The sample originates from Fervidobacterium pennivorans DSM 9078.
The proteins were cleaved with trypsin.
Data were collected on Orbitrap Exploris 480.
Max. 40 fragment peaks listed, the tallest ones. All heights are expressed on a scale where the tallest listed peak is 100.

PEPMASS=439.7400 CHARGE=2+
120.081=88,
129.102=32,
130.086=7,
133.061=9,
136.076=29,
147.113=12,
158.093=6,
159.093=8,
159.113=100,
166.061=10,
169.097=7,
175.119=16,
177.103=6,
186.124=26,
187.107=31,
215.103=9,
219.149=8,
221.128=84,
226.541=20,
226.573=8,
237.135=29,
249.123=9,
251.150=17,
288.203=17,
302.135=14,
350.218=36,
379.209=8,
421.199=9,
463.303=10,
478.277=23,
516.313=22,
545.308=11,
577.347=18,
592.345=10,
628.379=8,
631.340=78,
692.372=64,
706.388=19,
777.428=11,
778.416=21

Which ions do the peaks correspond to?
159.113: a2
120.081: immonium F
692.372: y6
187.107: b2
478.277: y4
577.347: y5
302.135: b3
379.209: y3
169.097: b2-H2O

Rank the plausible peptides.
SVDVVGRF (0.98)

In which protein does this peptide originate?
Diguanylate cyclase (GGDEF) domain-containing protein (Ferpe_0784, H9UBK8), residues 1219 to 1226.

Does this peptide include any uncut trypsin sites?
No cut occurred after R7, so the count is 1.